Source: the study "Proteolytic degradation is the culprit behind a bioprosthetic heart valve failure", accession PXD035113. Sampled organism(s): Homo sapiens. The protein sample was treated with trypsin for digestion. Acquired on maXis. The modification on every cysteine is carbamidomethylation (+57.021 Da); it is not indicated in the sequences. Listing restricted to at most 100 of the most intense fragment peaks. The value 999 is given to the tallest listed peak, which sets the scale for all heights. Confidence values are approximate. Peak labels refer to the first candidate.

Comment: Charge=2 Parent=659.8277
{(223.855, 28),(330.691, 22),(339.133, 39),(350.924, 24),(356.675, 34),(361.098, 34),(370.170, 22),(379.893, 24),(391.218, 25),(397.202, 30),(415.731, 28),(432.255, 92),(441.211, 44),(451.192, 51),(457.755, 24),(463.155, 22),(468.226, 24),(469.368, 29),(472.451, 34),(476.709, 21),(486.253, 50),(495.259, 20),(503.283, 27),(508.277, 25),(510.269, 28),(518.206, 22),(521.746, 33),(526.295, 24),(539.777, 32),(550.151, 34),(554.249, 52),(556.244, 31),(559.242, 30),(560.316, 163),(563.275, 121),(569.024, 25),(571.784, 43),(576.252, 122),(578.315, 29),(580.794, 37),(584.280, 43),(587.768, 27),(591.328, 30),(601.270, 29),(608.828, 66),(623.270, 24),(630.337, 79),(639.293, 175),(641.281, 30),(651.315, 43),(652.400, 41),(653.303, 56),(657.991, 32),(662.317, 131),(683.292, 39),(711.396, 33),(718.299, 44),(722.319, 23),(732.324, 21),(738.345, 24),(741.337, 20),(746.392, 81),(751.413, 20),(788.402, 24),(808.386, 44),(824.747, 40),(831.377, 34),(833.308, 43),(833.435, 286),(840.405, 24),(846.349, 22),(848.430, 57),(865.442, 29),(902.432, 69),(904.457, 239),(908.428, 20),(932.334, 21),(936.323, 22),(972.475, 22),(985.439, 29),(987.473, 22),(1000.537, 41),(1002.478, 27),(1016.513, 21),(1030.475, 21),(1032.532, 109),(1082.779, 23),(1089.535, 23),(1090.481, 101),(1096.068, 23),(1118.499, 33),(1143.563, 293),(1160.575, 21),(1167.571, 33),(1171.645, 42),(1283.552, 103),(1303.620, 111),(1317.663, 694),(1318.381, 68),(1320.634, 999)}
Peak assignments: y(4) = 432.255 | y(5) = 560.316 | y(6) = 746.392 | y(7) = 833.435 | y(8) = 904.457 | y(9) = 1032.532 | y(10) = 1160.575 | y(10)^2 = 580.794 | y(10)-17 = 1143.563 | y(10)-18^2 = 571.784 | b(5)-18 = 468.226 | b(6)-17 = 556.244 | b(7)-18 = 741.337 | precursor-17^2 = 651.315
Peptide call: SAQQASWQVSAR - 99%
Modifications: none
Elemental formula: C55H87N19O19
Calculated mass: 1317.6426 Da
Precursor error: -1.3 ppm
Cleavages seen: 7 of 11
Taxon: Homo sapiens
Specificity: one end was not made by the enzyme
Order taken from the database: S1-A2, V9-R12